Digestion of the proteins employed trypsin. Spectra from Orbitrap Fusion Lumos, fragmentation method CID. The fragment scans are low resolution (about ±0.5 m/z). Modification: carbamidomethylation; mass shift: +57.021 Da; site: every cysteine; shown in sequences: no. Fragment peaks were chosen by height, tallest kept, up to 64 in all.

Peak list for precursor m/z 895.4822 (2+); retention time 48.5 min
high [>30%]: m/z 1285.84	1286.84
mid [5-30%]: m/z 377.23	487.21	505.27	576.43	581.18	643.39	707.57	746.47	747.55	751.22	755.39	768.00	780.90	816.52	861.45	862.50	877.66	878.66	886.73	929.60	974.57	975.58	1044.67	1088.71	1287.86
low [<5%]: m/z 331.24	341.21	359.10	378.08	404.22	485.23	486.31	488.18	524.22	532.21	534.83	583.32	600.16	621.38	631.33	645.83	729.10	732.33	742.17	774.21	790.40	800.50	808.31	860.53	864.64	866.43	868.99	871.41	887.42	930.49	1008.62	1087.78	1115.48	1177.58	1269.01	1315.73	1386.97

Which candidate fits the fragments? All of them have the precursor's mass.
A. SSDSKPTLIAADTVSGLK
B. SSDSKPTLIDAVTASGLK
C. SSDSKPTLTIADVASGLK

It is B, SSDSKPTLIDAVTASGLK.

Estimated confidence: almost certain
Fragment assignments: 377.23: b4, 404.22: y4, 487.21: b5-H2O, 488.18: b5-H2O isotope, 505.27: b5, 576.43: y6, 707.57: y14++, 746.47: y8, 747.55: y8 isotope, 751.22: y15++, 816.52: b8, 861.45: y9, 862.50: y9 isotope, 886.73: parent-H2O++, 929.60: b9, 930.49: b9 isotope, 974.57: y10, 975.58: y10 isotope, 1044.67: b10, 1087.78: y11, 1285.84: y13, 1286.84: y13 isotope, 1315.73: b13